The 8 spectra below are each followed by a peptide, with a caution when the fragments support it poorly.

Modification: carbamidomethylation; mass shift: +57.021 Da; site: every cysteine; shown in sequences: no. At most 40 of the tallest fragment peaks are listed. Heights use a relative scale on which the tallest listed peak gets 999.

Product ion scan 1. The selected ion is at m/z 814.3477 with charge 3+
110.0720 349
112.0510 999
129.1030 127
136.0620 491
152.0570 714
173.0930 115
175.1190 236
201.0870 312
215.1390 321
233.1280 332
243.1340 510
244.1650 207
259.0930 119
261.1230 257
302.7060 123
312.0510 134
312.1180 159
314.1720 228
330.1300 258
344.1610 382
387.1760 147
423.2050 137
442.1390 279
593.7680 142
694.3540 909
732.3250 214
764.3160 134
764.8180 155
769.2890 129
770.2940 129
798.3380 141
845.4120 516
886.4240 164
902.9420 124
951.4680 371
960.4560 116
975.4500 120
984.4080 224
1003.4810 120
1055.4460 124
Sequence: PYT(ph)PPSHRS(ph)PASSAPSSPSQSR, toss-up; else PYT(ph)PPSHRSPAS(ph)SAPSSPSQSR, long shot; else PYT(ph)PPS(ph)HRSPASSAPSSPSQSR, long shot
The fragments leave the site open.
Protein: CBM21 domain-containing protein (NCU08779, U9W3Q8)
Protein positions: 2-23
Neutral mass: 2440.021 Da
Matched peaks, assuming the first: y1 = 175.1190, y8 = 845.4120, y8++ = 423.2050, y10 = 1003.4810, b2 = 261.1230, b3 = 442.1390, y18-H3PO4++ = 902.9420, y19-H3PO4++ = 951.4680, b3-H3PO4 = 344.1610, a2 = 233.1280, immonium H = 110.0720

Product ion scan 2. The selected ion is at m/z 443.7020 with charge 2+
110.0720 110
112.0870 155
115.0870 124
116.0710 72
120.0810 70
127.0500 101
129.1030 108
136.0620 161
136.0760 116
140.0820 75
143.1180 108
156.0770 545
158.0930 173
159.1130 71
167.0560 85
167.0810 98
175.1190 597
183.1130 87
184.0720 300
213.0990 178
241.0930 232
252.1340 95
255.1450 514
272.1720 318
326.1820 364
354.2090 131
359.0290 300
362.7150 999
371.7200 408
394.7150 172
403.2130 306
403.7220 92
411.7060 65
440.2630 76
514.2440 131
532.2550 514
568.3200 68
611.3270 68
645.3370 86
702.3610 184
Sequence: RM(ox)S(ph)LGAR, toss-up
Neutral mass: 885.389 Da
Matched peaks: y1 = 175.1190, y1-NH3 = 158.0930, prec-H3PO4++ = 394.7150, prec-CH4SO++ = 411.7060, immonium R-NH3 = 112.0870

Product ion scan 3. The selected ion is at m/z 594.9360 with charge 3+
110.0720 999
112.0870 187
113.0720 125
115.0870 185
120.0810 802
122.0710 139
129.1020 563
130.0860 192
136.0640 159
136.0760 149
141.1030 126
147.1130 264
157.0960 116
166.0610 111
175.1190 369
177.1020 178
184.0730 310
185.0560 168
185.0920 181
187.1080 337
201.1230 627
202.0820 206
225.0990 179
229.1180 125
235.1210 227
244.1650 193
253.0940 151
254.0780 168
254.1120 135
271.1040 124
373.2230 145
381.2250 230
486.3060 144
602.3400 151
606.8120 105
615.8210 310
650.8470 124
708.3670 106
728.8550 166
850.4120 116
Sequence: SNS(ph)PSPSTSSRPHPHK, likely; else SNSPS(ph)PSTSSRPHPHK, long shot
The fragments leave the site open.
Protein: MFS glucose transporter (NCU07169, Q1K5W7)
Protein positions: 284-299
Neutral mass: 1781.786 Da
Matched peaks, assuming the first: y1 = 147.1130, y3 = 381.2250, y11++ = 615.8210, b2 = 202.0820, y1-H2O = 129.1020, y1-NH3 = 130.0860, y11-H2O++ = 606.8120, b2-H2O = 184.0730, b2-NH3 = 185.0560, b3-H3PO4 = 271.1040, immonium H = 110.0720, immonium R-NH3 = 112.0870

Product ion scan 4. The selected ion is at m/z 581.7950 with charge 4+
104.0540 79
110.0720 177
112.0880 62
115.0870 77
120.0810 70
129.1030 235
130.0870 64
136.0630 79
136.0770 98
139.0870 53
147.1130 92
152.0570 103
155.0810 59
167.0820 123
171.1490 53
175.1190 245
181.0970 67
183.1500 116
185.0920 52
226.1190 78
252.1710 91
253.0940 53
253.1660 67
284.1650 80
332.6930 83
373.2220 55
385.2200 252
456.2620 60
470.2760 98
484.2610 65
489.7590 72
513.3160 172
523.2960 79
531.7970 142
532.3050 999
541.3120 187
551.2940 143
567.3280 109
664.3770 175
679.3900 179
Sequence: QASPARKPVGT(ph)PSTAMPPPPTR, toss-up; else QAS(ph)PARKPVGTPSTAMPPPPTR, long shot; else QASPARKPVGTPS(ph)TAMPPPPTR, long shot; else QASPARKPVGTPST(ph)AMPPPPTR, long shot
The fragments leave the site open.
Protein: non-specific serine/threonine protein kinase (stk-6, V5IQF9)
Protein positions: 388-409
Neutral mass: 2323.151 Da
Matched peaks, assuming the first: y1 = 175.1190, y3 = 373.2220, y4 = 470.2760, y5 = 567.3280, y5++ = 284.1650, y6 = 664.3770, y6++ = 332.6930, y9++ = 484.2610, immonium M = 104.0540, immonium R-NH3 = 112.0880

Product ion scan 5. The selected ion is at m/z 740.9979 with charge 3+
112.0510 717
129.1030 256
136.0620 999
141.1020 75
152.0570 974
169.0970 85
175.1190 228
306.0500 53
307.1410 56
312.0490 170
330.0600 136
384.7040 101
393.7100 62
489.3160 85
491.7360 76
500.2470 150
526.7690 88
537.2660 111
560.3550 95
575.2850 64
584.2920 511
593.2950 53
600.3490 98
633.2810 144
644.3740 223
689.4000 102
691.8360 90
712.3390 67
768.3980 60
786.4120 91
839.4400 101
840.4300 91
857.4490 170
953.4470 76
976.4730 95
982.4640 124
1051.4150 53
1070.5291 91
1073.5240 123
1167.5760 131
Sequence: S(ph)RPGSSSAPSGPPPSSGASAASNK, long shot; else SRPGSSS(ph)APSGPPPSSGASAASNK, long shot; else SRPGS(ph)SSAPSGPPPSSGASAASNK, long shot; else SRPGSS(ph)SAPSGPPPSSGASAASNK, long shot
The fragments leave the site open.
Neutral mass: 2219.972 Da
Matched peaks, assuming the first: y11 = 976.4730, y12 = 1073.5240, y12++ = 537.2660, b11 = 1051.4150, y1-H2O = 129.1030, b8-H3PO4 = 712.3390, b11-H3PO4 = 953.4470

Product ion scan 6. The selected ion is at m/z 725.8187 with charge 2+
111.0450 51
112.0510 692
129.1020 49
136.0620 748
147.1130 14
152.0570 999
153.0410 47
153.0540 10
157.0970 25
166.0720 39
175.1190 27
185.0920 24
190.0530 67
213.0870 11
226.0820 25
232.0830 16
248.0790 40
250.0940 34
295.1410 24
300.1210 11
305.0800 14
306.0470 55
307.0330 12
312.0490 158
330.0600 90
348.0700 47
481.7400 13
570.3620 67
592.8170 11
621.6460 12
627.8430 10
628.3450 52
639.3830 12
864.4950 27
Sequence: (ac)-M(ox)DPSPQS(ph)PPTKK, very likely
Protein: EKC/KEOPS complex subunit BUD32 (prk-11, A3RNH4)
Protein positions: 1-12
Neutral mass: 1449.623 Da
Matched peaks: y1 = 147.1130, y5 = 570.3620, y8++ = 481.7400, b1 = 190.0530, b2 = 305.0800, y1-H2O = 129.1020, y6-H3PO4 = 639.3830, y8-H3PO4 = 864.4950

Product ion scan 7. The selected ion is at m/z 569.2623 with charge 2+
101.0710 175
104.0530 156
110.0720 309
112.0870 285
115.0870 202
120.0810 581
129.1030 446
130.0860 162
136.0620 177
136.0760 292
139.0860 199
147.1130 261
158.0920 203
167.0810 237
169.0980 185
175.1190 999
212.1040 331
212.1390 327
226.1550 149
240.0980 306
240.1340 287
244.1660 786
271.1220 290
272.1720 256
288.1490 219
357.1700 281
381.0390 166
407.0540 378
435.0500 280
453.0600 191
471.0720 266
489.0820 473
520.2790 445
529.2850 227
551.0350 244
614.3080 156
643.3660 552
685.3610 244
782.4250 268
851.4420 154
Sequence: (ac)-ASGT(ph)LDNLPK, long shot; else (ac)-AS(ph)GTLDNLPK, long shot
The fragments leave the site open.
Neutral mass: 1136.510 Da
Matched peaks, assuming the first: y1 = 147.1130, y2 = 244.1660, y1-H2O = 129.1030, y1-NH3 = 130.0860, y2-H2O = 226.1550, b3-H2O = 240.0980, prec-H3PO4++ = 520.2790

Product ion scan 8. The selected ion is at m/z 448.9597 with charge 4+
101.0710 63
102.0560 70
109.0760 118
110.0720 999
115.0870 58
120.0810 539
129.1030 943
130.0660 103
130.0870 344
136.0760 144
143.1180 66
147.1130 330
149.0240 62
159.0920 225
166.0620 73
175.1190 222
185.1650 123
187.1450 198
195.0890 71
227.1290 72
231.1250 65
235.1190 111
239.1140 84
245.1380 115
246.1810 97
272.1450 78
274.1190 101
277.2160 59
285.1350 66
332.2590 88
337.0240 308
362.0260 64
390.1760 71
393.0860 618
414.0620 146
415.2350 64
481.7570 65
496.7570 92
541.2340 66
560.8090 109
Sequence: THS(ph)RAEDFHSWLVK, likely; else T(ph)HSRAEDFHSWLVK, long shot; else THSRAEDFHS(ph)WLVK, long shot
The fragments leave the site open.
Protein: Kinase (NCU03546, Q1K5C9)
Protein positions: 617-630
Neutral mass: 1791.810 Da
Matched peaks, assuming the first: y1 = 147.1130, y2 = 246.1810, b2 = 239.1140, y1-H2O = 129.1030, y1-NH3 = 130.0870, b7-H3PO4++ = 390.1760, immonium E = 102.0560, immonium H = 110.0720, immonium F = 120.0810, immonium W = 159.0920

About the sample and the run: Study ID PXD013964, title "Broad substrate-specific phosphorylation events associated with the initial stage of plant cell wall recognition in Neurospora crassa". The material is from Neurospora crassa. Enzymatic digestion was performed using trypsin. The spectra were recorded on Q Exactive.